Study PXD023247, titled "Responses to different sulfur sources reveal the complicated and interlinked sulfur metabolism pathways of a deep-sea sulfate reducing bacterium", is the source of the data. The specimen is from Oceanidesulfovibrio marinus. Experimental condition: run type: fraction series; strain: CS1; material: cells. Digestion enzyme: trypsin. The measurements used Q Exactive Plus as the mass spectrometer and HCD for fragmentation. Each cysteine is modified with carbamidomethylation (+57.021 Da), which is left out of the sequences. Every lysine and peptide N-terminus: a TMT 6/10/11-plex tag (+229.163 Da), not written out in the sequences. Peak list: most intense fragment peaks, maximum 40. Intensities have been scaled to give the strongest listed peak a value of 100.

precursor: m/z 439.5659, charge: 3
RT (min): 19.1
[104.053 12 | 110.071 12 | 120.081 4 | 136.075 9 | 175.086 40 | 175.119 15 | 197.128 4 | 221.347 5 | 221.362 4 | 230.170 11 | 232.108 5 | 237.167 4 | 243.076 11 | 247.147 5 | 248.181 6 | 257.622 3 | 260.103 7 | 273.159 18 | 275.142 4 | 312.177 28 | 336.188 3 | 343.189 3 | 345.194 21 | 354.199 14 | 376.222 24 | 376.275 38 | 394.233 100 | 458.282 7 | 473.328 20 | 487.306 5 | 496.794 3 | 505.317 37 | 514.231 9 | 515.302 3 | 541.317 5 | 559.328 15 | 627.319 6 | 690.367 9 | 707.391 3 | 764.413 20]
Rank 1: EVTMISDHR
Certainty: high, 99%
Mods: only the fixed ones
Precursor error: +0.1 ppm
Matched intensity: 24%
Backbone bonds with an ion: 6 of 8
Observed mass: 1315.676 Da
Stretches of unproven order: E1-V2, S6-D7
Ion assignments:
  312.177 y2
  559.328 b3
  175.119 y1
  110.071 imm. H
  104.053 imm. M
  230.170 tag ion
  690.367 b4
  514.231 y4
  458.282 b2
  627.319 y5
  541.317 b3-H2O
  257.622 y4 2+